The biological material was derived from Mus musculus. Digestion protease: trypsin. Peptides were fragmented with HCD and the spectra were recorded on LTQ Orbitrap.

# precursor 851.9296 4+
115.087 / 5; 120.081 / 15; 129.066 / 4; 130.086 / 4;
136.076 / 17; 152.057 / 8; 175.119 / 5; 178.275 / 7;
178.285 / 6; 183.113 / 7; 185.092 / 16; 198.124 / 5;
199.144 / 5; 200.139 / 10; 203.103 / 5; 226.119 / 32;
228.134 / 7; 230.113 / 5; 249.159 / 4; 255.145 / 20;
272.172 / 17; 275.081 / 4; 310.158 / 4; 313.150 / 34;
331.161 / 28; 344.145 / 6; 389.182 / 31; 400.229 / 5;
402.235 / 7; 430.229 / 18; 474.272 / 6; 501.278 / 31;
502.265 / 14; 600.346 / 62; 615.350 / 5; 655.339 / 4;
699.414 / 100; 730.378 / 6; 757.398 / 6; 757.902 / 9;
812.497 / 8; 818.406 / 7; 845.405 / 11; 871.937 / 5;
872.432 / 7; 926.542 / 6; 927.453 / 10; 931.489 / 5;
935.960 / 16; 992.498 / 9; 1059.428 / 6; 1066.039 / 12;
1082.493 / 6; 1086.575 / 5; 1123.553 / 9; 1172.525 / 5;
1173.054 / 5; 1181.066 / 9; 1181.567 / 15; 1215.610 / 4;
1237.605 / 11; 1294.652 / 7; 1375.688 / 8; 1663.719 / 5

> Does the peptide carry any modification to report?
Yes; carbamidomethylation on C21.

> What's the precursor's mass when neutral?
Result 3403.689 Da; calc: (m/z − 1.00728) × 4.

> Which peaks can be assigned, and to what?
[(175.119, "y1 +R"), (272.172, "y2 +P"), (400.229, "y3 +Q"), (501.278, "y4 +T"), (600.346, "y5 +V"), (699.414, "y6 +V"), (812.497, "y7 +I"), (926.542, "y8 +N"), (1086.575, "y9 +C(+57.02)"), (1215.610, "y10 +E"), (757.398, "y13++ +RAA"), (871.937, "y15++ +ND"), (935.960, "y16++ +Q"), (992.498, "y17++ +I"), (1066.039, "y18++ +F"), (1123.553, "y19++ +D"), (1181.066, "y20++ +D"), (1237.605, "y21++ +L"), (1375.688, "y23++ +YI"), (203.103, "b2 +TT"), (331.161, "b3 +Q"), (430.229, "b4 +V"), (655.339, "b6 +PQ"), (818.406, "b7 +Y"), (931.489, "b8 +I"), (255.145, "y2-NH3"), (927.453, "y16-NH3++"), (185.092, "b2-H2O"), (313.150, "b3-H2O"), (402.235, "a4"), (198.124, "internal PQ-CO"), (199.144, "internal VV"), (200.139, "internal QV-CO"), (226.119, "internal PQ"), (228.134, "internal QV"), (230.113, "internal TQ"), (275.081, "internal C(+57.02)N"), (344.145, "internal LDD"), (389.182, "internal PQY"), (502.265, "internal PQYI"), (615.350, "internal PQYIL"), (730.378, "internal PQYILD"), (120.081, "immonium F"), (136.076, "immonium Y"), (757.902, "y13++ 13C"), (872.432, "y15++ 13C"), (1181.567, "y20++ 13C")]

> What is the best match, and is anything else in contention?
{"TTQVPQYILDDFIQNDRAAEC(+57.02)NIVVTQPR": "very high, 99%"}